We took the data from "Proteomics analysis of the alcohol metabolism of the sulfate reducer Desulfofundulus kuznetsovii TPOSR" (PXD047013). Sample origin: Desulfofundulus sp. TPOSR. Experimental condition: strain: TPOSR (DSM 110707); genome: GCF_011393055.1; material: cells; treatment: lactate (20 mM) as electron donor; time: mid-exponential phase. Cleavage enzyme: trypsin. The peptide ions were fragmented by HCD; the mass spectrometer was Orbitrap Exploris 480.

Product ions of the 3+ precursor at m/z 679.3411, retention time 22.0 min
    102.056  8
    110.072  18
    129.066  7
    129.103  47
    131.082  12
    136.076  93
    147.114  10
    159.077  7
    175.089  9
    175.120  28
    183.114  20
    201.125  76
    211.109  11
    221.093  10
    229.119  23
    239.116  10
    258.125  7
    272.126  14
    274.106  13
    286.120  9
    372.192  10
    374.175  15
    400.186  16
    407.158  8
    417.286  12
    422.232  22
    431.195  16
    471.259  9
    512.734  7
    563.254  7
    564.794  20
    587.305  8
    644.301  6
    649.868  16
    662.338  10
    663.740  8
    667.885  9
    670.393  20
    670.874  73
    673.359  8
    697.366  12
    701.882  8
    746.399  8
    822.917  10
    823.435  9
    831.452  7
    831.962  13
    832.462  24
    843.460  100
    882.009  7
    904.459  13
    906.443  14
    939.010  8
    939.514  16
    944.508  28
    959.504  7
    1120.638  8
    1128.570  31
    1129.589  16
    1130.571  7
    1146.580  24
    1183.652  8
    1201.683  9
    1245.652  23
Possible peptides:
  EVYGADGVVW(ox)TPEAEAKAK (prob. 0.75)
  none of these (prob. 0.25)
Precursor neutral mass: 2035.001 Da
Fragment ions: a1 at 102.056; int. GA at 129.066; y1-H2O at 129.103; immonium Y at 136.076; y1 at 147.114; a2 at 201.125; b2-H2O at 211.109; int. YG at 221.093; b2 at 229.119; int. DGV at 272.126; b3-H2O at 374.175; int. YGAD at 407.158; y4 at 417.286; y8++ at 422.232; b4-H2O at 431.195; y10-H2O++ at 564.794; y7 at 746.399; y16++ at 822.917; y8 at 843.460; y17++ at 904.459; y9 at 944.508; y10-H2O at 1128.570; y10 at 1146.580; y11 at 1245.652